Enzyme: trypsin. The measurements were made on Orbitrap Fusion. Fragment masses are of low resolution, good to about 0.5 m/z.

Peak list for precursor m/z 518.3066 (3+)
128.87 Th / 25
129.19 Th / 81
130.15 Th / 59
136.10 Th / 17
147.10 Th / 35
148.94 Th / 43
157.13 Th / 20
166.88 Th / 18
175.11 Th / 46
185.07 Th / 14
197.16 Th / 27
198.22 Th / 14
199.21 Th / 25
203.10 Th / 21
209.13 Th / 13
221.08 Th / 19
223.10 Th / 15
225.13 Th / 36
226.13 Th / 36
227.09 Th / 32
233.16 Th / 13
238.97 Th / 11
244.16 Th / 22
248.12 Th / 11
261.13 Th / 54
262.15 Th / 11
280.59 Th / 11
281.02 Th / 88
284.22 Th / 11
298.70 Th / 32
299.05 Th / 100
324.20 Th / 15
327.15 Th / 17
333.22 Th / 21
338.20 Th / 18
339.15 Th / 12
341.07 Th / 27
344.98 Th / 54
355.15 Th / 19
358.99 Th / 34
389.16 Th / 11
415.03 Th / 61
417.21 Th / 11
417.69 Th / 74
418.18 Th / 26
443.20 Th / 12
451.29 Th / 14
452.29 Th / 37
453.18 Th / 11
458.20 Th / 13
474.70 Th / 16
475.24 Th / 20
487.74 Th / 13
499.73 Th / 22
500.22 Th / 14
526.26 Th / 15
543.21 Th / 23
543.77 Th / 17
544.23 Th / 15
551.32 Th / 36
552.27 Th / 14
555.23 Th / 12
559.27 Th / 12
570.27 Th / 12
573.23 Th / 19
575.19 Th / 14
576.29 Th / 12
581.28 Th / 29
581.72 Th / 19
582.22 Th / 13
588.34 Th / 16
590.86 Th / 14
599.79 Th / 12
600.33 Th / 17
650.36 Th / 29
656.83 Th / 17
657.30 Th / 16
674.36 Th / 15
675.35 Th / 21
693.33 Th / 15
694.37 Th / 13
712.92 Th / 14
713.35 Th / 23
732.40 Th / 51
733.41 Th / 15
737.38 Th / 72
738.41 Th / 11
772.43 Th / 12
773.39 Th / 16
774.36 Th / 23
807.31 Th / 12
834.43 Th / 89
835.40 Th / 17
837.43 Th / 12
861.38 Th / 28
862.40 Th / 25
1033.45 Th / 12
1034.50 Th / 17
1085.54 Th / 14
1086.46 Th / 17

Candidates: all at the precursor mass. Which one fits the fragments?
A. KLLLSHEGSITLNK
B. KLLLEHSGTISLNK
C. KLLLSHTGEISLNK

Choose A, KLLLSHEGSITLNK.

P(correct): 0.99
Interpreted peaks: 129.19 = y1-H2O; 261.13 = y2; 732.40 = y7; 147.10 = y1; 861.38 = y8; 543.21 = y10 2+; 499.73 = y9 2+; 675.35 = y6; 475.24 = y4; 355.15 = b3; 588.34 = y5; 733.41 = y7 M+1; 712.92 = y13 2+; 451.29 = b4-NH3; 1085.54 = y10; 599.79 = y11 2+; 555.23 = b5